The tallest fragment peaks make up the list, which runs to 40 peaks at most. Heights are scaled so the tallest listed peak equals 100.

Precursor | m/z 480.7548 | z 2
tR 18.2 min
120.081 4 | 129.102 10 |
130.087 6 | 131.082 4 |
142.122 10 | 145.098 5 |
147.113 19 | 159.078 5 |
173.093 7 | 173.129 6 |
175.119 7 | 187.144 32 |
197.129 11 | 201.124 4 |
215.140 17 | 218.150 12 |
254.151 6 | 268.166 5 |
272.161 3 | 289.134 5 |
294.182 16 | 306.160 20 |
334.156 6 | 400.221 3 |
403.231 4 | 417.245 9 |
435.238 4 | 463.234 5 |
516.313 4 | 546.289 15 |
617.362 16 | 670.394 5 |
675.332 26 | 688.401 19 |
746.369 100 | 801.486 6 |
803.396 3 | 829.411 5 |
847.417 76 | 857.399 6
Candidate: ITAEELER, 0.99
Modified residues: none
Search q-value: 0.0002
Ion assignments: 175.119 y1; 417.245 y3; 546.289 y4; 675.332 y5; 746.369 y6; 847.417 y7; 215.140 b2; 400.221 y3-NH3; 829.411 y7-H2O; 197.129 b2-H2O; 268.166 b3-H2O; 187.144 a2; 145.098 int. TA-CO; 173.093 int. TA
Another precursor seems to contribute: ASLATLNAAK, 2+, precursor 480.28. Ions: 147.113 y1; 159.078 b2; 218.150 y2; 272.161 b3; 403.231 y4; 516.313 y5; 617.362 y6; 688.401 y7; 801.486 y8

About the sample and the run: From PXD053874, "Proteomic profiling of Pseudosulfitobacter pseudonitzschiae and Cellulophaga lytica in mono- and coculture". Organisms in this study: Cellulophaga lytica and Pseudosulfitobacter pseudonitzschiae. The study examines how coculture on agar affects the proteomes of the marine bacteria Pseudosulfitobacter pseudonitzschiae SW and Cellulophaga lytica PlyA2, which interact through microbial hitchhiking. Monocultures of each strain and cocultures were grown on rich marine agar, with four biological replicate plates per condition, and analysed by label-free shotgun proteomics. Experimental condition: material: cells from agar colonies; medium: RMAR agar (1.2% agar). The protein sample was treated with trypsin for digestion. The peptide ions were fragmented by HCD; the mass spectrometer was Orbitrap Exploris 480.